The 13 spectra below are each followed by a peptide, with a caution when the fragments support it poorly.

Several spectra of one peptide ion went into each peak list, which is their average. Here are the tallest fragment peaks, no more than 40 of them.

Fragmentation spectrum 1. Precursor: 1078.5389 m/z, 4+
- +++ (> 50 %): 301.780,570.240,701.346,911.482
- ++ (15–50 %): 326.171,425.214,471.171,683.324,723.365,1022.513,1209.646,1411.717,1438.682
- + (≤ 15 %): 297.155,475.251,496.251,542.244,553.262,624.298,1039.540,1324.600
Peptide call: DEPEVIPGDSPVAVSEQGEALPQAQATAIMAGIQPLPEGAAEK, probability 0.60
Peak identities: 297.155 int. PQA | 326.171 int. PEV | 425.214 int. PQAQ | 471.171 b4 | 475.251 y5 | 496.251 int. PQAQA | 542.244 a5 | 553.262 int. PGDSPV | 570.240 b5 | 683.324 b6 | 701.346 y7 | 911.482 y9 | 1022.513 y10-NH3 | 1039.540 y10 | 1209.646 y12 | 1411.717 y14

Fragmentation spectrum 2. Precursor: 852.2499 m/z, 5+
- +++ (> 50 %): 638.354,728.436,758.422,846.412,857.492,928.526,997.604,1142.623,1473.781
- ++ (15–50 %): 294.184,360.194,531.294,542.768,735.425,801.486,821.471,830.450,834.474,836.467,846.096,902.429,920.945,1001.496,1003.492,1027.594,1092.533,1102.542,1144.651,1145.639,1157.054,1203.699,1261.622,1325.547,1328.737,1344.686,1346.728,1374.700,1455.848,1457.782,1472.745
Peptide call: ATDDRTLEVTLEQPVPWFTTMLAWPTLFPVPHHVIAK, probability 0.90
Peak identities: 294.184 int. PVP | 542.768 b10-H2O²⁺ | 728.436 y13²⁺ | 801.486 y7 | 821.471 y14²⁺ | 902.429 b8 | 997.604 y9 | 1001.496 b9 | 1102.542 b10 | 1144.651 y10 | 1145.639 y10 iso1 | 1344.686 b12 | 1455.848 y13 | 1472.745 b13

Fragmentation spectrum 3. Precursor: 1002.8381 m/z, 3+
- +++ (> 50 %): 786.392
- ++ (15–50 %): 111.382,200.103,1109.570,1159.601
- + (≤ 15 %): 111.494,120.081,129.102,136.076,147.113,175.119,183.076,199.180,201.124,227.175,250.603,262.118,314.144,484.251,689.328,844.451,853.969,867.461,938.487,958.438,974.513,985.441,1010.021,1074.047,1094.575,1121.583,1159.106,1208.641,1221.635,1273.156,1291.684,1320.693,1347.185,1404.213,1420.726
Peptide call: AQN[Deamidated]FEVVAQYQFDFGLRPSVAYLQSK, probability 0.90
Peak identities: 120.081 F immonium | 129.102 y1-H2O | 136.076 Y immonium | 147.113 y1 | 183.076 b2-NH3 | 200.103 b2 | 1010.021 y17²⁺ | 1074.047 y18²⁺ | 1109.570 y19²⁺ | 1159.106 y20²⁺ | 1159.601 y20²⁺ iso1 | 1208.641 y21²⁺ | 1273.156 y22²⁺ | 1404.213 y24²⁺

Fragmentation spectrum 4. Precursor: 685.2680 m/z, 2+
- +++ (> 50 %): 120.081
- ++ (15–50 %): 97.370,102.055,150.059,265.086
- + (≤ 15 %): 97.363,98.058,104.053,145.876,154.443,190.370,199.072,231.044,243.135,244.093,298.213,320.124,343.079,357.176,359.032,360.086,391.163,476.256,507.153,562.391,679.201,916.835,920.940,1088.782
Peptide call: C[Pyro-carbamidomethyl]SEFGDAIIEN[Deamidated]M, probability 0.99
Peak identities: 102.055 E immonium | 104.053 M immonium | 120.081 F immonium | 150.059 y1 | 231.044 b2 | 243.135 int. IE | 244.093 int. GDA | 265.086 y2 | 298.213 int. AII | 320.124 int. FGD | 357.176 int. GDAI | 360.086 b3 | 391.163 int. FGDA | 507.153 b4 | 679.201 b6

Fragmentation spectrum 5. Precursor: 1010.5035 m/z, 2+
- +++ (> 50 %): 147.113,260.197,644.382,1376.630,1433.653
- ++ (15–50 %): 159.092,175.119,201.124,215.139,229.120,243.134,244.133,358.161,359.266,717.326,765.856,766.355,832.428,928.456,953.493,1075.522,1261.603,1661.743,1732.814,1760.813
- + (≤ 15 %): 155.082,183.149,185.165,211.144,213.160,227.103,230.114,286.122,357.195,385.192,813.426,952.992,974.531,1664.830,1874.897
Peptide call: DLEWIRDFWDGPMVIK, probability 0.99
Peak identities: 147.113 y1 | 155.082 int. GP | 159.092 W immonium | 185.165 int. VI-CO | 201.124 a2 | 213.160 int. VI | 215.139 int. LE-CO | 229.120 b2 | 243.134 int. LE | 260.197 y2 | 286.122 int. GPM | 358.161 b3 | 359.266 y3 | 385.192 int. GPMV | 644.382 y6 | 717.326 b11²⁺ | 765.856 b12²⁺ | 766.355 b12²⁺ iso1 | 813.426 b6 | 928.456 b7 | 952.992 y15²⁺ | 953.493 y15²⁺ iso1 | 1075.522 b8 | 1261.603 b9 | 1376.630 b10 | 1433.653 b11 | 1661.743 b13 | 1732.814 a14 | 1760.813 b14

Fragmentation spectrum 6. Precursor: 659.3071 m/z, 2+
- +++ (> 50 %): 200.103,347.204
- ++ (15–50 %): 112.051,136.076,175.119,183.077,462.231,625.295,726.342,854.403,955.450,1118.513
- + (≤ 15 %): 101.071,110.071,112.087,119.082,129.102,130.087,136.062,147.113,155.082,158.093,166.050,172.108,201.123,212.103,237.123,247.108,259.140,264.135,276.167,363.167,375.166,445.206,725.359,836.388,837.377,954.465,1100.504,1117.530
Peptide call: AQYTQTYN[Deamidated]ATR, probability 0.99
Peak identities: 101.071 Q immonium | 112.087 R-NH3 immonium | 136.076 Y immonium | 158.093 y1-NH3 | 172.108 a2 | 175.119 y1 | 183.077 b2-NH3 | 200.103 b2 | 259.140 y2-NH3 | 276.167 y2 | 347.204 y3 | 363.167 b3 | 445.206 y4-NH3 | 462.231 y4 | 625.295 y5 | 726.342 y6 | 836.388 y7-H2O | 837.377 y7-NH3 | 854.403 y7 | 955.450 y8 | 1100.504 y9-H2O | 1118.513 y9

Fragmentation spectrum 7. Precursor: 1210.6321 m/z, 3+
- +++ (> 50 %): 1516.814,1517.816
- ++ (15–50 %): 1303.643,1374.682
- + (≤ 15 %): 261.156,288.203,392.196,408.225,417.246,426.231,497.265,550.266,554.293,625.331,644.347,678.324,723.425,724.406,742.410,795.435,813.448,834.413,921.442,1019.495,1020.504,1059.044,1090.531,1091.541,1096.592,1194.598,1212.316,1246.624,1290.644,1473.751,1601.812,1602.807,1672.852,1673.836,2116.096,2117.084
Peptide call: AVLGGFLGNTVGGGTGRSLATAAGAVAGGVAGQGVQSAMNK, probability 0.90
Peak identities: 261.156 y2 | 392.196 y3 | 550.266 y5 | 678.324 y6 | 834.413 y8 | 1019.495 y10 | 1020.504 y10 iso1 | 1090.531 y11 | 1091.541 y11 iso1 | 1246.624 y13 | 1303.643 y14 | 1374.682 y15 | 1473.751 y16 | 1672.852 y19 | 1673.836 y19 iso1 | 2116.096 y24 | 2117.084 y24 iso1

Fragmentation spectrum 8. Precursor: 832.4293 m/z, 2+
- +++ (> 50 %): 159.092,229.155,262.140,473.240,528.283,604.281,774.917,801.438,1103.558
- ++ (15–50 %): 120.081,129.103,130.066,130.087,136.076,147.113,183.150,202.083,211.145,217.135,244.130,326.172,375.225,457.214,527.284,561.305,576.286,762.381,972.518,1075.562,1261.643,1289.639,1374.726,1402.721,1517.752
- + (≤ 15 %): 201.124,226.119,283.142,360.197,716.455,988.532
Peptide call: DIRFETPLMWIDK, probability 0.99
Peak identities: 120.081 F immonium | 129.103 y1-H2O | 130.087 y1-NH3 | 147.113 y1 | 159.092 W immonium | 183.150 int. PL-CO | 201.124 a2 | 211.145 int. PL | 244.130 y2-H2O | 262.140 y2 | 375.225 y3 | 561.305 y4 | 762.381 b6 | 774.917 y12²⁺ | 972.518 b8 | 1075.562 a9 | 1103.558 b9 | 1261.643 y10-H2O | 1289.639 b10 | 1374.726 a11 | 1402.721 b11 | 1517.752 b12

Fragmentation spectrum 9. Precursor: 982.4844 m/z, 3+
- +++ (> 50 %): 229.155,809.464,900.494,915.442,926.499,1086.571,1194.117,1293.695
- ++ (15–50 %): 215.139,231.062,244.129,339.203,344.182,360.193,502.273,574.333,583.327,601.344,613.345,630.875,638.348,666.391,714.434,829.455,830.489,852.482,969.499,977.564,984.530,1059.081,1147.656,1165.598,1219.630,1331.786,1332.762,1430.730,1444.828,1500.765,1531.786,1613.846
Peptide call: DDAGSLGGYLNLTHTSSGLWADIVAQGAR, probability 0.90
Peak identities: 231.062 b2 | 502.273 y5 | 601.344 y6 | 714.434 y7 | 829.455 y8 | 900.494 y9 | 1086.571 y10 | 1165.598 y22²⁺ | 1194.117 y23²⁺ | 1430.730 y14 | 1531.786 y15

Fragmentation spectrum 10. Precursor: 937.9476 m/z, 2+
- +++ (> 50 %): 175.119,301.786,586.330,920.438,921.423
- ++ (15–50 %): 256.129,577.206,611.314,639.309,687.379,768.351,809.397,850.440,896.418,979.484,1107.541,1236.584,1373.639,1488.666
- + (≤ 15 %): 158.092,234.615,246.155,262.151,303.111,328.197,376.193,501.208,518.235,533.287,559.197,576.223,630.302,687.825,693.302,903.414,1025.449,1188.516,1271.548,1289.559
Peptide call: ATTLDHEQEYTPINSR, probability 0.99
Peak identities: 158.092 y1-NH3 | 175.119 y1 | 256.129 b3-H2O | 262.151 y2 | 376.193 y3 | 586.330 y5 | 611.314 a6 | 639.309 b6 | 687.379 y6 | 768.351 b7 | 850.440 y7 | 896.418 b8 | 979.484 y8 | 1025.449 b9 | 1107.541 y9 | 1188.516 b10 | 1236.584 y10 | 1271.548 b11-H2O | 1289.559 b11 | 1373.639 y11 | 1488.666 y12

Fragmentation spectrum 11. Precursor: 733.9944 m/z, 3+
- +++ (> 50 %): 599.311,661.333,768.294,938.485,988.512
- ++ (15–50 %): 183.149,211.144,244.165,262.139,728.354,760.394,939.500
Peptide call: DDSRYMPESMDIVHYVDK, probability 0.90
Peak identities: 262.139 y2 | 661.333 y5 | 760.394 y6 | 768.294 b6 | 988.512 y8

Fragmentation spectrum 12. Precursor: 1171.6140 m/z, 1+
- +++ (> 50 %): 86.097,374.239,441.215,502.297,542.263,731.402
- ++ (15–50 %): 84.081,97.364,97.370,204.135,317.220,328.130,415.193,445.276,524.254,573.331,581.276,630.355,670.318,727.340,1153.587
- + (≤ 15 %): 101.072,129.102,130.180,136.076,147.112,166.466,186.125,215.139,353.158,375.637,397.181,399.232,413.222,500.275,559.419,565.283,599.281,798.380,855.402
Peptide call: C[Pyro-carbamidomethyl]AIITGAGAGIGK, probability 0.99
Peak identities: 84.081 K-NH3 immonium | 86.097 L/I immonium | 129.102 y1-H2O | 147.112 y1 | 186.125 y2-H2O | 204.135 y2 | 215.139 int. IT | 317.220 y3 | 328.130 b3 | 374.239 y4 | 413.222 a4 | 441.215 b4 | 445.276 y5 | 502.297 y6 | 542.263 b5 | 573.331 y7 | 581.276 b6-H2O | 599.281 b6 | 630.355 y8 | 670.318 b7 | 727.340 b8 | 731.402 y9 | 798.380 b9 | 855.402 b10

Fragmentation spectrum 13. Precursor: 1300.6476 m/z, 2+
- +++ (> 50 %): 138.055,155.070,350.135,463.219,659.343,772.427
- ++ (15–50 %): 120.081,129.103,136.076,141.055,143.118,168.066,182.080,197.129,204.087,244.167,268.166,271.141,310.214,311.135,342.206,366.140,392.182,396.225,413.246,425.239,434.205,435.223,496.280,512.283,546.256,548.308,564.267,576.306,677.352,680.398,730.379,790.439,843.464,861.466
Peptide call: AYDLLTLAQGEFQADTAVAGLQAAY, probability 0.90
Peak identities: 120.081 F immonium | 136.076 Y immonium | 182.080 y1 | 271.141 int. QAA | 342.206 int. DLL | 350.135 b3 | 392.182 int. YDL | 434.205 y4-H2O | 435.223 a4 | 463.219 b4 | 548.308 a5 | 576.306 b5 | 659.343 b6-H2O | 677.352 b6 | 772.427 b7-H2O | 790.439 b7 | 843.464 b8-H2O | 861.466 b8

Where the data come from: Taxonomy: Escherichia coli. Peptide fragmentation: HCD.